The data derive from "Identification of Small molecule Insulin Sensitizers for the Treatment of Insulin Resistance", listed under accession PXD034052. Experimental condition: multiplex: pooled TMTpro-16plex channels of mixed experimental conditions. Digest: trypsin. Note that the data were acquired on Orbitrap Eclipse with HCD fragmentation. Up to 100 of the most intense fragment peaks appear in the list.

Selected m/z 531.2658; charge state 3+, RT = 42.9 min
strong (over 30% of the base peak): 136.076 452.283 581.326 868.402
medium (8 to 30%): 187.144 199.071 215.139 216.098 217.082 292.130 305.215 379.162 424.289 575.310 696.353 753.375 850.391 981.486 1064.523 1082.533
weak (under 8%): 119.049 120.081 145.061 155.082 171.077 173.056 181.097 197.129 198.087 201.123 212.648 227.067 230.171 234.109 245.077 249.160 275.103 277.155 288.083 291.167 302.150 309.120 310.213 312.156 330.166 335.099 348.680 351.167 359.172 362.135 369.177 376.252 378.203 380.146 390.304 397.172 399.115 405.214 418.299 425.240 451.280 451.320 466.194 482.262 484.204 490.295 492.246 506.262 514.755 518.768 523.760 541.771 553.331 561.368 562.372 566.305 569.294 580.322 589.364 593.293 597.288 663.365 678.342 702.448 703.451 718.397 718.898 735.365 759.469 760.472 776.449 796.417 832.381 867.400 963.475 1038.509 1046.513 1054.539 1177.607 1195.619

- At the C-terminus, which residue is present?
  S (serine).

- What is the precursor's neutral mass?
  Taking the proton mass 1.00728 off the m/z and then multiplying by 3 gives 1590.776 Da.

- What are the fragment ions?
    234.109 y2 +QS
  397.172 y3 +Y
  452.283 b1 +[TMTpro]-F
  581.326 b2 +E
  696.353 b3 +D
  753.375 b4 +G
  868.402 b5 +D
  981.486 b6 +L
  1082.533 b7 +T
  1195.619 b8 +L
  216.098 y2-H2O
  217.082 y2-NH3
  379.162 y3-H2O
  380.146 y3-NH3
  492.246 y4-H2O
  593.293 y5-H2O
  678.342 b3-H2O
  735.365 b4-H2O
  850.391 b5-H2O
  963.475 b6-H2O
  1064.523 b7-H2O
  1177.607 b8-H2O
  424.289 a1
  553.331 a2
  1054.539 a7
  145.061 internal DG-CO
  173.056 internal DG
  187.144 internal LT-CO
  197.129 internal LT-H2O
  215.139 internal LT
  227.067 internal ED-H2O
  245.077 internal ED
  249.160 internal LY-CO
  277.155 internal LY
  288.083 internal DGD
  292.130 internal YQ
  312.156 internal DLT-H2O
  330.166 internal DLT
  378.203 internal TLY
  405.214 internal LYQ
  506.262 internal TLYQ
  120.081 imm. F
  136.076 imm. Y
  305.215 whole tag

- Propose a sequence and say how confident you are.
  [TMTpro]-FEDGDLTLYQS
ID confidence: 0.99
Lower-ranked matches: nothing close

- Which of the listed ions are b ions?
  b1, b2, b3, b4, b5, b6, b7 and b8.

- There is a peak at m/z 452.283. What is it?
  mz=452.283; ion=b1; description=the first residue (F), charge 1+

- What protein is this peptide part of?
  Glutathione S-transferase P 2 (Gstp2, P46425), residues 56 to 66 (not unique: other genes encoding it, 1).